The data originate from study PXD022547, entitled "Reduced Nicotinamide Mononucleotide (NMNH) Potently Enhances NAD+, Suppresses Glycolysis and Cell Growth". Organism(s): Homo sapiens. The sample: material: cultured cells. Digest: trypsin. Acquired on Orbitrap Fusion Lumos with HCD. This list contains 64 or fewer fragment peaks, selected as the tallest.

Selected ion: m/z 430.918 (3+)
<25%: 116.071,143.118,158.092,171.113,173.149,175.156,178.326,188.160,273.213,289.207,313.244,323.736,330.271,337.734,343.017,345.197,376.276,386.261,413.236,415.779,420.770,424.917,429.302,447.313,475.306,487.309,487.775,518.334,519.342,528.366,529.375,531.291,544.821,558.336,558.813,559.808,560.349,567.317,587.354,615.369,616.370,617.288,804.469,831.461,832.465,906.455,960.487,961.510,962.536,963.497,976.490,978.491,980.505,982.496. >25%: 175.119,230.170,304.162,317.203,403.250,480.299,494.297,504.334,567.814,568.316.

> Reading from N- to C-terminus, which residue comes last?
R, arginine.

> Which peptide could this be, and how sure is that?
(tmt)-SK(tmt)PSEER (prob. 0.95)

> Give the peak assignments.
ion	m/z
y1-NH3	158.092
y1	175.119
tag ion	230.170
a1	289.207
y2	304.162
b1	317.203
b2 2+	337.734
b3 2+	386.261
b4-H2O 2+	420.770
parent-H2O 3+	424.917
y6 2+	487.775
b5 2+	494.297
b6 2+	558.813
y5	617.288

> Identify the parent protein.
AT-rich interactive domain-containing protein 5B (ARID5B, Q14865), residues 760 to 766.

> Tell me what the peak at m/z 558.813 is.
What appears at m/z 558.813 is b6 2+, namely the first 6 residues (SKPSEE), charge 2+.

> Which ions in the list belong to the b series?
b1, b2, b3, b5 and b6.

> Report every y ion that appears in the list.
y1, y2, y5 and y6.